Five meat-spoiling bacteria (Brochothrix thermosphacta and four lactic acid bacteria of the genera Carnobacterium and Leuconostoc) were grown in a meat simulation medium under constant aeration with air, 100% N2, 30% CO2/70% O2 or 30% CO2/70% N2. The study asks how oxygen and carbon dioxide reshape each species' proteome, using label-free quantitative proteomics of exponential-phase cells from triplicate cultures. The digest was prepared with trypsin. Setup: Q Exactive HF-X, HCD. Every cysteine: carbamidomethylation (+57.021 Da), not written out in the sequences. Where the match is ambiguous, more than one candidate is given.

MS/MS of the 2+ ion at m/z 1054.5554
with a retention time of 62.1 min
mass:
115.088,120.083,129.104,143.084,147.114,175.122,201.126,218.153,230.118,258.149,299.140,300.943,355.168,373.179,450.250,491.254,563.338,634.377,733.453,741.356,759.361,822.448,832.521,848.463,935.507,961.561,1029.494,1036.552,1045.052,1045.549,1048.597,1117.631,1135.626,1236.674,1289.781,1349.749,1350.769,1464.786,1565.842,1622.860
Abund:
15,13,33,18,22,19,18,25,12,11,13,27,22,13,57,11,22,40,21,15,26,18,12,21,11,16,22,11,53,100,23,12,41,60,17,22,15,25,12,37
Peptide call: IN[+0.9840]GSLGTDITSSEVVAIFQR, probability 95%
Mods: deamidation on N2
Error: +7.8 ppm
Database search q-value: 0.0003
From protein: Phenylalanine--tRNA ligase beta subunit (pheT, A0AAW9K3W0)
Taxon: Carnobacterium maltaromaticum
Observed mass: 2107.096 Da
Order not shown by the fragments: I1-S4, F18-Q19
Fragment ions:
y1 +R: 175.122
y3 +FQ: 450.250
y4 +I: 563.338
y5 +A: 634.377
y6 +V: 733.453
y7 +V: 832.521
y8 +E: 961.561
y9 +S: 1048.597
y10 +S: 1135.626
y11 +T: 1236.674
y12 +I: 1349.749
y13 +D: 1464.786
y14 +T: 1565.842
y15 +G: 1622.860
b4: 373.179
b8: 759.361
y10-H2O: 1117.631
b4-H2O: 355.168
b8-H2O: 741.356
a2: 201.126
a3: 258.149
precursor-H2O++: 1045.549
imm. F: 120.083